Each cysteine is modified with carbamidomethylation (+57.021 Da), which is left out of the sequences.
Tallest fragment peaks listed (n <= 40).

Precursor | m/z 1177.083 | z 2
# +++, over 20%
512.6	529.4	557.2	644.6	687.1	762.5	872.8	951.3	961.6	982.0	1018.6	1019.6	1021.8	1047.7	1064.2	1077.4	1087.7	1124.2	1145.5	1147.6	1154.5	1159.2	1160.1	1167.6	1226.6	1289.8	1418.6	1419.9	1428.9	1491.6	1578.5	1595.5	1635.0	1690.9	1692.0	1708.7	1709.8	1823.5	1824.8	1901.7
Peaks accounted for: none
Candidate peptides: unidentified
Observed mass: 2352.151 Da

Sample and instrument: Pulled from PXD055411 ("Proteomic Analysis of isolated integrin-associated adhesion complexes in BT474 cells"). The sample derives from Homo sapiens. Recorded for this sample: strain: BT474; material: isolated integrin-associated adhesion complexes. Instrument used: LTQ FT. Low-resolution MS/MS; allow 0.5 m/z on fragment masses.